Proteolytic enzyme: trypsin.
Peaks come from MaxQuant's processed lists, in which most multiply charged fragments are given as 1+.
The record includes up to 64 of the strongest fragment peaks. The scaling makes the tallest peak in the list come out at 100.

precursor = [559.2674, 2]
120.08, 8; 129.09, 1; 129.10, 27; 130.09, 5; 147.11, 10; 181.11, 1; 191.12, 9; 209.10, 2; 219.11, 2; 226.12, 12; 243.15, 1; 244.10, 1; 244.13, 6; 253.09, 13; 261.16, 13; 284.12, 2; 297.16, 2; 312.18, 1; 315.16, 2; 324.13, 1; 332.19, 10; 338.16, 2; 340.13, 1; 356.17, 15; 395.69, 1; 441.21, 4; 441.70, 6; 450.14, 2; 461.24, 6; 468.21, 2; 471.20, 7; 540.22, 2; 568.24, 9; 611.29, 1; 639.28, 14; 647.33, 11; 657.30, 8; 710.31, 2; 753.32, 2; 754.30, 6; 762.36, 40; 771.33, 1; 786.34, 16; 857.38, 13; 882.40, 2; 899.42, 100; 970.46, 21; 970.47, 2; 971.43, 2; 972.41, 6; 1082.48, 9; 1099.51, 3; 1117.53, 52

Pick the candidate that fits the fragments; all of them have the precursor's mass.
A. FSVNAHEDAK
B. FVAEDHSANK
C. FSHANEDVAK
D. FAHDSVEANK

FAHDSVEANK, candidate D. How many b and y ions does each candidate match? 3 for A, 7 for B, 3 for C and 15 for D.

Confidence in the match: near certain, 99%
Labelled peaks:
| m/z | ion |
|---|---|
| 147.11 | y1 |
| 261.16 | y2 |
| 332.19 | y3 |
| 461.24 | y4 |
| 647.33 | y6 |
| 762.36 | y7 |
| 899.42 | y8 |
| 970.46 | y9 |
| 219.11 | b2 |
| 356.17 | b3 |
| 471.20 | b4 |
| 657.30 | b6 |
| 786.34 | b7 |
| 857.38 | b8 |
| 971.43 | b9 |
| 129.10 | y1-H2O |
| 130.09 | y1-NH3 |
| 243.15 | y2-H2O |
| 244.13 | y2-NH3 |
| 882.40 | y8-NH3 |
| 441.21 | y8-H2O(2+) |
| 441.70 | y8-NH3(2+) |
| 338.16 | b3-H2O |
| 540.22 | b5-H2O |
| 639.28 | b6-H2O |
| 191.12 | a2 |
| 1117.53 | prec |
| 181.11 | int AH-CO |
| 209.10 | int AH |
| 253.09 | int HD |
| 324.13 | int AHD |
| 340.13 | int HDS |
| 120.08 | immonium F |